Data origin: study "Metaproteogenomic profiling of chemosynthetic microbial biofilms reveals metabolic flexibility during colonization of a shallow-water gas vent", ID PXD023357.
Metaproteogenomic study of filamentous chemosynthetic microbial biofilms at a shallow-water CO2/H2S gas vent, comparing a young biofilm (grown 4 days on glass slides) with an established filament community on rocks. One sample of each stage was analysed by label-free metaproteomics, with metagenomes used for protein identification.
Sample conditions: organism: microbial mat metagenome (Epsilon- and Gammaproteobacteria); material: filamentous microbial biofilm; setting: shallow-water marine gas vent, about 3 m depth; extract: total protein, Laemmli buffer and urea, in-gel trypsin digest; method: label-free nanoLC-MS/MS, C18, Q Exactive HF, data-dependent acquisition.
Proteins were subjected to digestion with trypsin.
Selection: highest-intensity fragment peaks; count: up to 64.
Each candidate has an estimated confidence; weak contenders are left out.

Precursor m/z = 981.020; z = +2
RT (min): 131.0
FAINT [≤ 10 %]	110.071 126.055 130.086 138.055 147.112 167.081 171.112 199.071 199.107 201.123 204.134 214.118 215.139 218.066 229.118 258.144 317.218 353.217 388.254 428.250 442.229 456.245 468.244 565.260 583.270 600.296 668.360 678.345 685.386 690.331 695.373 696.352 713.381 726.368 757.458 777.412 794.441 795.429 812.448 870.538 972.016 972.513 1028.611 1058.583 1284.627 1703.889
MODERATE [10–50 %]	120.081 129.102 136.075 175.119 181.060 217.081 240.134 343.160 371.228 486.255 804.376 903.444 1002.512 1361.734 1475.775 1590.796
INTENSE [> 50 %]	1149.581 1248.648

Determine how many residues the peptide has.
The peptide has 16 residues.

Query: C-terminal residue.
Arginine [R].

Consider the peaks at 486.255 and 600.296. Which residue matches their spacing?
The interval measures 114.041 and matches asparagine (N), residue mass 114.043.

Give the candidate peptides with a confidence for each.
- EKLDNLVFVVNC[+57.0215]NLQR (99%)

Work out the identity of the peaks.
120.081 immonium F | 175.119 y1 | 201.123 int LD-CO | 214.118 int VN | 229.118 int LD | 240.134 b2-H2O | 258.144 b2 | 343.160 int LDN | 353.217 b3-H2O | 371.228 b3 | 442.229 int DNLV | 456.245 int LDNL | 468.244 b4-H2O | 486.255 b4 | 583.270 b5-NH3 | 600.296 b5 | 685.386 a6 | 690.331 y5 | 695.373 b6-H2O | 696.352 b6-NH3 | 713.381 b6 | 794.441 b7-H2O | 795.429 b7-NH3 | 804.376 y6 | 812.448 b7 | 903.444 y7 | 972.016 precursor-H2O++ | 972.513 precursor-H2O++ isotope | 1002.512 y8 | 1058.583 b9 | 1149.581 y9 | 1248.648 y10 | 1361.734 y11 | 1475.775 y12 | 1590.796 y13 | 1703.889 y14

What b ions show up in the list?
b2, b3, b4, b5, b6, b7 and b9.